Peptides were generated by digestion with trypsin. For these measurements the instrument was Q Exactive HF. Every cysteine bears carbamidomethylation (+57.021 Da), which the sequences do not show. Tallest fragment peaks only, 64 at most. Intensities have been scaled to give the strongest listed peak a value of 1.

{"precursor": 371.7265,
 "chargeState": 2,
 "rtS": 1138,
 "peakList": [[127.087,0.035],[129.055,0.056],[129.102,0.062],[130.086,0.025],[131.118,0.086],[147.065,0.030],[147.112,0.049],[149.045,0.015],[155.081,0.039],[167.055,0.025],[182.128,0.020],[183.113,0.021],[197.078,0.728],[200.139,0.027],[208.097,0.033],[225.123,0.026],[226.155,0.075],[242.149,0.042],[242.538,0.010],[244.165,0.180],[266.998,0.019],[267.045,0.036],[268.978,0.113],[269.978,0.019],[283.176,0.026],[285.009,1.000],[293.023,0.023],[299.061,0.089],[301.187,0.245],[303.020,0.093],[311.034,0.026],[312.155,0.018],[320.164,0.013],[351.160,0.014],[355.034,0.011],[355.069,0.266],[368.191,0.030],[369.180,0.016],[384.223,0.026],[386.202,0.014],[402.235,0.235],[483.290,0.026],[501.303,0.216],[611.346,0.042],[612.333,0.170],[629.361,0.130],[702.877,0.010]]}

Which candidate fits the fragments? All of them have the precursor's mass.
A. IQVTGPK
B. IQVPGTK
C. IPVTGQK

The peptide is IQVTGPK (A). How many b and y ions does each candidate match? 7 for A, 5 for B and 2 for C.

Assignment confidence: near certain, 99%
Explained peaks: y1-H2O 129.102; y1-NH3 130.086; y1 147.112; b2-NH3 225.123; y2-H2O 226.155; b2 242.149; y2 244.165; y3-H2O 283.176; y3 301.187; y4-H2O 384.223; internal-QVTG 386.202; y4 402.235; y5-H2O 483.290; y5 501.303; y6-H2O 611.346; y6-NH3 612.333; y6 629.361